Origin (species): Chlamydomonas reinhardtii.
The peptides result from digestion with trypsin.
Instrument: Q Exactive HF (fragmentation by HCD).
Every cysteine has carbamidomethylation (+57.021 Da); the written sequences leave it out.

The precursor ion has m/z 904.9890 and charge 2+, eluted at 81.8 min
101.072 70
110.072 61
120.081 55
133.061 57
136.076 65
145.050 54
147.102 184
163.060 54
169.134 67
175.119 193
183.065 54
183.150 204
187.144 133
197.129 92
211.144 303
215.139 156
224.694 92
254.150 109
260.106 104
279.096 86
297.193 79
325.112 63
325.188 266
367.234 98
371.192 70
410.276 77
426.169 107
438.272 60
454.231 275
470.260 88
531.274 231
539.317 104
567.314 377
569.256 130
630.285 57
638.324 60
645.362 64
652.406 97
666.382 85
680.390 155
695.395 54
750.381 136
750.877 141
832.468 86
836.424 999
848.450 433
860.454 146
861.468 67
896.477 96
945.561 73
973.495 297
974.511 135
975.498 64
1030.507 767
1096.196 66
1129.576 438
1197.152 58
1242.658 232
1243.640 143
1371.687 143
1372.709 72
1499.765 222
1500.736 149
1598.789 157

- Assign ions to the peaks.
  110.072 (immonium H) | 136.076 (immonium Y) | 169.134 (PV-CO internal) | 175.119 (y1) | 183.150 (a2) | 197.129 (PV internal) | 211.144 (b2) | 254.150 (PVG internal) | 325.188 (PVGA internal) | 367.234 (b4) | 371.192 (GAEL internal) | 410.276 (a5) | 438.272 (b5) | 454.231 (PVGAE internal) | 539.317 (a6) | 567.314 (b6) | 638.324 (y6) | 652.406 (a7) | 680.390 (b7) | 750.381 (y15++) | 750.877 (y15++ iso1) | 836.424 (y8) | 848.450 (y17++) | 896.477 (precursor-NH3++) | 973.495 (y9) | 1030.507 (y10) | 1129.576 (y11) | 1242.658 (y12) | 1371.687 (y13) | 1499.765 (y15)

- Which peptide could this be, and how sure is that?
    IPVGAELVGHPTTGAAYR 99%

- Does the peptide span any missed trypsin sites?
  None.